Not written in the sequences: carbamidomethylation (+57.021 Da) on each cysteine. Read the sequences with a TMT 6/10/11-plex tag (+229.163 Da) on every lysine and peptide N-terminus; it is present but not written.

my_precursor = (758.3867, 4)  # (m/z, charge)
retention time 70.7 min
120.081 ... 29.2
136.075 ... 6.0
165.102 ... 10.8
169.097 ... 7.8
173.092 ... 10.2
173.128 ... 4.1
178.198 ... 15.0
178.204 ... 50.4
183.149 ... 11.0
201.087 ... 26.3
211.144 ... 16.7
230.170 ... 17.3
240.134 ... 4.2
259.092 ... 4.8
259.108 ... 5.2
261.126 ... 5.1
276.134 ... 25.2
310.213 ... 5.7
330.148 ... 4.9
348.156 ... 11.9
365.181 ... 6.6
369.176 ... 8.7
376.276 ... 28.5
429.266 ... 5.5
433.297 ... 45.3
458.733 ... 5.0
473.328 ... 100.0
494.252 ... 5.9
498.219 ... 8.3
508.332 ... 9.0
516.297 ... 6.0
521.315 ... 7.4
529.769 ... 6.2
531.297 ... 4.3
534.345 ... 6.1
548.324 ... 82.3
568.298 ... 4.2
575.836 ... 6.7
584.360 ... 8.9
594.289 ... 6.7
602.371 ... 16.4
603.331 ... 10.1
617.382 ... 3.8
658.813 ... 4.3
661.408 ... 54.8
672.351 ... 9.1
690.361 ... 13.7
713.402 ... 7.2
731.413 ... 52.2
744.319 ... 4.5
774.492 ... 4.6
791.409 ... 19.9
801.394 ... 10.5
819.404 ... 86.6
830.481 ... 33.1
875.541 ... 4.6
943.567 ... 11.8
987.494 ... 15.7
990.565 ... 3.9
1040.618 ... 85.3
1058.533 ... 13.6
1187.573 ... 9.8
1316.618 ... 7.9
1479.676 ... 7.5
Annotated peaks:
- 376.28: y1
- 433.30: y2
- 548.32: y3
- 661.41: y4
- 774.49: y5
- 875.54: y6
- 990.57: y7
- 429.27: b2
- 516.30: b3
- 603.33: b4
- 690.36: b5
- 819.40: b6
- 987.49: b8
- 1058.53: b9
- 1187.57: b10
- 1316.62: b11
- 1479.68: b12
- 531.30: y3-NH3
- 672.35: b5-H2O
- 801.39: b6-H2O
- 791.41: a6
- 240.13: PAA internal
- 330.15: LM[+15.9949]S-H2O internal
- 348.16: LM[+15.9949]S internal
- 369.18: EPAA internal
- 498.22: PAAEE internal
- 136.08: Y immonium
- 230.17: cleaved tag
Matches:
- AQSSSEPAAEEYTLM[+15.9949]SIDTIIN[+0.9840]GK	99%
Modified residues: oxidation on M15 and deamidation on N22 | Molecular formula: C124[13C]8H214N28[15N]2O48S | Calculated mass: 3029.5157 Da | Precursor mass error: +0.7 ppm | Explained intensity: 45% | Cleavages seen: 17 of 23 | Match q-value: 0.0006 | Residues whose order the peaks leave open: A1-Q2, P7-A8, T13-I17

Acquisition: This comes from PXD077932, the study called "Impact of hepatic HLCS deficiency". Species sampled: Mus musculus. Liver lysed in 8 M urea/TEAB, digested with LysC and trypsin, TMT 10-plex labelled, basic pH reverse-phase fractionation into 24 fractions, each run 2 h on Easy nLC 1200 with Orbitrap Fusion Lumos, HCD MS2. Digestion was done with trypsin. The mass spectrometer used was Orbitrap Fusion Lumos, with HCD as the fragmentation method.